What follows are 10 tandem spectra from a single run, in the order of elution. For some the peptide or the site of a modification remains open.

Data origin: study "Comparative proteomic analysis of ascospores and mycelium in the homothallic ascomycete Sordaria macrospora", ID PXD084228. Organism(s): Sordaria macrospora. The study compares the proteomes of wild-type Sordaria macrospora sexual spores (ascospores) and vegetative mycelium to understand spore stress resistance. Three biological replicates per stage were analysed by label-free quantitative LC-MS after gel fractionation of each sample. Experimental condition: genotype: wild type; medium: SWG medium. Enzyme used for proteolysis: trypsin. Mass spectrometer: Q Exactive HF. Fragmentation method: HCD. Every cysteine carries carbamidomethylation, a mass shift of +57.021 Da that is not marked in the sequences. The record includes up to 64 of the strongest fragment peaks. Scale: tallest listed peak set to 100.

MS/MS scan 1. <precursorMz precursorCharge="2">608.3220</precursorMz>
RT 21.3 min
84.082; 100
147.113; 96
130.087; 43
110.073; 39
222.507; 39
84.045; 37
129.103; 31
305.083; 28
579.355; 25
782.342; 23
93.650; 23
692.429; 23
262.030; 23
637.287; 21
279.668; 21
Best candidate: EEQHLYIGVK (highly likely, 90%)
Backbone bonds with an ion: 3 of 9
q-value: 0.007
Protein match: ubiquitinyl hydrolase 1 (SMACR_02643, A0A8S9A397)
Species: Sordaria macrospora
Matched peaks: 84.045 immonium E-H2O | 84.082 immonium K-NH3 | 110.073 immonium H | 129.103 y1-H2O | 130.087 y1-NH3 | 147.113 y1 | 579.355 y5 | 637.287 b5 | 692.429 y6 | 782.342 b6-H2O

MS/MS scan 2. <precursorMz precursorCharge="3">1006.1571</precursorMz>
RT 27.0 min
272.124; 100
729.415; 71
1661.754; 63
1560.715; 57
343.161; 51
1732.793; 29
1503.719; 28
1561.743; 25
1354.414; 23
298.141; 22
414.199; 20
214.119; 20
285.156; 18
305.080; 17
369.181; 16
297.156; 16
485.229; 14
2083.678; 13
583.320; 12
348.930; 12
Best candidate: AEAAAASTPVTNSLATGPSSSSEEAPKEEVK (highly likely, 90%)
Backbone bonds with an ion: 9 of 30
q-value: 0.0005
Protein match: Altered inheritance of mitochondria protein 21 (SMACR_03393, A0A8S8ZTY2)
Species: Sordaria macrospora
Matched peaks: 214.119 internal-AAA | 272.124 b3 | 285.156 internal-AAAA | 298.141 internal-EAP | 343.161 b4 | 414.199 b5 | 485.229 b6 | 729.415 y6 | 1503.719 y14 | 1560.715 y15 | 1661.754 y16 | 1732.793 y17

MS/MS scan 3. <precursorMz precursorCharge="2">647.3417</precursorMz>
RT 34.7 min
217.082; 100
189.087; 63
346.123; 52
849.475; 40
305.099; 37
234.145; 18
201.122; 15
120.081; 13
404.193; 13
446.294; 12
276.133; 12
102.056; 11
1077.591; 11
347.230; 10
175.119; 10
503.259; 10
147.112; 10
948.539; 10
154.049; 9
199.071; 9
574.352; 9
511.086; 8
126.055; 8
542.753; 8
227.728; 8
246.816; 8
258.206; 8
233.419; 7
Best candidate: SEEVFQQVISK (almost certain, 99%)
Backbone bonds with an ion: 8 of 10
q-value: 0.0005
Protein match: EDC4-like protein pdc1 beta-propeller domain-containing protein (SMACR_04128, A0A8S8ZG54)
Species: Sordaria macrospora
Matched peaks: 102.056 immonium E | 120.081 immonium F | 147.112 y1 | 189.087 a2 | 199.071 b2-H2O | 201.122 internal-IS | 217.082 b2 | 234.145 y2 | 276.133 internal-FQ | 346.123 b3 | 347.230 y3 | 404.193 internal-FQQ | 446.294 y4 | 503.259 internal-VFQQ | 574.352 y5 | 849.475 y7 | 948.539 y8 | 1077.591 y9

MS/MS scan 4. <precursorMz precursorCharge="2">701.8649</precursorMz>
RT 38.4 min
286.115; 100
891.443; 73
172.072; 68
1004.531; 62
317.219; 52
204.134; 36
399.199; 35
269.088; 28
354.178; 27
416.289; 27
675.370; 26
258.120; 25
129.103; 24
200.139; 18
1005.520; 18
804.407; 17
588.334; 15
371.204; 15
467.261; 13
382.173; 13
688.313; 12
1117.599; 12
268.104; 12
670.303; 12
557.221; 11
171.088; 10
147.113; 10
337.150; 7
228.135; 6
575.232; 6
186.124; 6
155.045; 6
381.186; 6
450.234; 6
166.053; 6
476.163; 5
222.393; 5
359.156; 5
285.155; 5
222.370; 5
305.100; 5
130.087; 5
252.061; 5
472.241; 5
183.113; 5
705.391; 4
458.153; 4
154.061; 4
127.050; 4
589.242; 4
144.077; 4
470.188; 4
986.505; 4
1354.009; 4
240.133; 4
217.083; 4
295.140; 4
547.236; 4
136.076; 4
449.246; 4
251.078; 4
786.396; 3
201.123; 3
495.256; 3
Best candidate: NGNILSESGDVLGK (almost certain, 99%)
Backbone bonds with an ion: 11 of 13
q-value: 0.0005
Protein match: DUF6987 domain-containing protein (SMACR_01815, A0A8S9A5T4)
Species: Sordaria macrospora
Matched peaks: 129.103 y1-H2O | 130.087 y1-NH3 | 144.077 a2 | 147.113 y1 | 154.061 b2-H2O | 155.045 b2-NH3 | 172.072 b2 | 183.113 internal-LS-H2O | 186.124 y2-H2O | 200.139 internal-NI-CO | 201.123 internal-LS | 204.134 y2 | 217.083 internal-SE | 228.135 internal-NI | 258.120 a3 | 268.104 b3-H2O | 269.088 b3-NH3 | 285.155 internal-GNI | 286.115 b3 | 317.219 y3 | 359.156 internal-SGDV | 371.204 a4 | 381.186 b4-H2O | 382.173 b4-NH3 | 399.199 b4 | 416.289 y4 | 495.256 b5-NH3 | 588.334 y6 | 675.370 y7 | 786.396 y8-H2O | 804.407 y8 | 891.443 y9 | 986.505 y10-H2O | 1004.531 y10 | 1117.599 y11

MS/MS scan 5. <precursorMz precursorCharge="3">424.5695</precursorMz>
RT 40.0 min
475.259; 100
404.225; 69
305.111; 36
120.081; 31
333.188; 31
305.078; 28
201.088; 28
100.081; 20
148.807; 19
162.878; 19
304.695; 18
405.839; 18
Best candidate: AEEALVAIAAGTR (highly likely, 90%)
Backbone bonds with an ion: 4 of 12
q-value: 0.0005
Protein match: Non-repetitive nucleoporin (SMACR_01145, A0A8S8ZP08)
Species: Sordaria macrospora
Matched peaks: 201.088 b2 | 333.188 y3 | 404.225 y4 | 475.259 y5

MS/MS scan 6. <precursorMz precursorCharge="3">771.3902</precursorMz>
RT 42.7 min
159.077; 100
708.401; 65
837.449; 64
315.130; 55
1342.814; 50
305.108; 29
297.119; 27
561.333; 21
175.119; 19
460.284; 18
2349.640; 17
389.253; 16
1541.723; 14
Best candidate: SASSIGIRPYEANEEFTATIR (highly likely, 90%)
Backbone bonds with an ion: 7 of 20
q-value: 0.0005
Protein match: Uncharacterized protein (SMACR_03336, A0A8S8ZG01)
Species: Sordaria macrospora
Matched peaks: 159.077 b2 | 175.119 y1 | 315.130 b4-H2O | 389.253 y3 | 460.284 y4 | 561.333 y5 | 708.401 y6 | 837.449 y7

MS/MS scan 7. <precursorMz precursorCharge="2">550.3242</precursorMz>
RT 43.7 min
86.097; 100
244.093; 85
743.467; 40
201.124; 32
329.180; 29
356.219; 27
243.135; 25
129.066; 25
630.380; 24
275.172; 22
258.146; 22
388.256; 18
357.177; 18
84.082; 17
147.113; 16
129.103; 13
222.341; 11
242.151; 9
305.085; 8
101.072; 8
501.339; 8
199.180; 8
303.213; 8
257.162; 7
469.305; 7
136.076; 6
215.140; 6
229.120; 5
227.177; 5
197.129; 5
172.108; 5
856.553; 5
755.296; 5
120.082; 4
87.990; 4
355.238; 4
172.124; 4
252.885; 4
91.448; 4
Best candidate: AGDIIEIIQK (almost certain, 99%)
Backbone bonds with an ion: 8 of 9
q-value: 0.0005
Protein match: Myosin-1 (SMACR_05008, A0A8S8ZZM2)
Species: Sordaria macrospora
Matched peaks: 84.082 immonium K-NH3 | 86.097 immonium L/I | 101.072 a2 | 129.066 b2 | 129.103 y1-H2O | 147.113 y1 | 199.180 internal-II-CO | 201.124 internal-DI-CO | 215.140 internal-IE-CO | 227.177 internal-II | 229.120 internal-DI | 242.151 internal-IQ | 243.135 internal-IE | 244.093 b3 | 257.162 y2-H2O | 258.146 y2-NH3 | 275.172 y2 | 329.180 a4 | 356.219 internal-IIE | 357.177 b4 | 388.256 y3 | 469.305 internal-IIEI | 501.339 y4 | 630.380 y5 | 743.467 y6 | 856.553 y7

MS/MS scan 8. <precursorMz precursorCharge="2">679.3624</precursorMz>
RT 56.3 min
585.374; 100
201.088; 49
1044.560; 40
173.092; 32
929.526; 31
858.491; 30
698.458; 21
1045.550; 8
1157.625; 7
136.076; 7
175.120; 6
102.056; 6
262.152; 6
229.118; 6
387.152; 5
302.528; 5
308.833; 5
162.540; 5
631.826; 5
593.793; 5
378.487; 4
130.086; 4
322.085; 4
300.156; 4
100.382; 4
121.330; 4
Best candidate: AELDACIPILSR (almost certain, 99%)
Backbone bonds with an ion: 8 of 11
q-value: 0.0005
Protein match: Uncharacterized protein (SMACR_08610, A0A8S8ZIB3)
Species: Sordaria macrospora
Matched peaks: 102.056 immonium E | 173.092 a2 | 175.120 y1 | 201.088 b2 | 229.118 internal-LD | 262.152 y2 | 300.156 internal-LDA | 585.374 y5 | 698.458 y6 | 858.491 y7 | 929.526 y8 | 1044.560 y9

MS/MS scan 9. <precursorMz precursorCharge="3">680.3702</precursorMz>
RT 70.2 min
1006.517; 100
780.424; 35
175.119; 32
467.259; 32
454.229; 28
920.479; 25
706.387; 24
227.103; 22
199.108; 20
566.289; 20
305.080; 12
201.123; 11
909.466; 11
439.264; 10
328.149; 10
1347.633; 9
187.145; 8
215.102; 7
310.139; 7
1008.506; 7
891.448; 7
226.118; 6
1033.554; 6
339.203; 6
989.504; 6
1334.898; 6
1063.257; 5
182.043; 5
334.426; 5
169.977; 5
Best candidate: APQGLPAAVDIPETIYLDR (highly likely, 90%)
Backbone bonds with an ion: 8 of 18
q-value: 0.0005
Protein match: UBA domain-containing protein (SMACR_07551, A0A8S8ZZB0)
Species: Sordaria macrospora
Matched peaks: 175.119 y1 | 199.108 internal-PE-CO | 215.102 internal-VD | 226.118 internal-PQ | 227.103 internal-PE | 310.139 internal-PET-H2O | 328.149 internal-PET | 339.203 internal-GLPA | 439.264 a5 | 454.229 internal-PAAVD | 467.259 b5 | 566.289 y4 | 706.387 b8 | 780.424 y6 | 891.448 y7-H2O | 909.466 y7 | 920.479 b10 | 989.504 y8-NH3 | 1006.517 y8 | 1033.554 b11

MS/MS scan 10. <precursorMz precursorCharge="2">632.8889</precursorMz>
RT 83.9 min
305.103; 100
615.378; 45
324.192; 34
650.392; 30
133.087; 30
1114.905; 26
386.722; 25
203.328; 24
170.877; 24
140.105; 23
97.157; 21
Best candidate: [Gln->pyro-Glu]-QVLLNVIGNAIK (about even, 60%)
Matched peaks: 324.192 b3 | 615.378 y6 | 650.392 b6